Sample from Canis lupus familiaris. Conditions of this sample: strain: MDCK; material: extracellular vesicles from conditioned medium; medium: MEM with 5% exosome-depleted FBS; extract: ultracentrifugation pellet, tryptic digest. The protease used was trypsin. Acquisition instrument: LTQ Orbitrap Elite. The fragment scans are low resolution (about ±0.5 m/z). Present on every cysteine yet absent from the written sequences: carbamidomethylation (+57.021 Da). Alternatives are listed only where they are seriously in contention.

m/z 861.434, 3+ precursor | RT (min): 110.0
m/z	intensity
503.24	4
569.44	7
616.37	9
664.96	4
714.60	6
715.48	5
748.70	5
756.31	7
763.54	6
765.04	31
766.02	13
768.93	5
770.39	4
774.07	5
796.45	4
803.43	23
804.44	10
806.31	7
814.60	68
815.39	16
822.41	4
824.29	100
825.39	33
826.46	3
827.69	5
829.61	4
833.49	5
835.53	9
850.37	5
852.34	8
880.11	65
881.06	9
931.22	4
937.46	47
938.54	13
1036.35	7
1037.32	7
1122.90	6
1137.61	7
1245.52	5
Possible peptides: {"VVGGSGPEQEASFTVTVLPSAGSSYR": "90%"}
Formula: C112H176N30O40 | Calculated monoisotopic mass: 2581.2660 Da | Share of listed intensity explained: 66% | Neutral mass: 2581.280 Da
Peak identities: [(664.96, "b(14)-18^2"), (765.04, "b(16)-18^2"), (774.07, "b(16)^2"), (806.31, "y(8)-18"), (814.60, "b(17)-18^2"), (824.29, "y(8)"), (825.39, "y(8)+i"), (880.11, "b(18)^2"), (937.46, "y(9)"), (938.54, "y(9)+i"), (1137.61, "y(11)"), (1245.52, "b(13)")]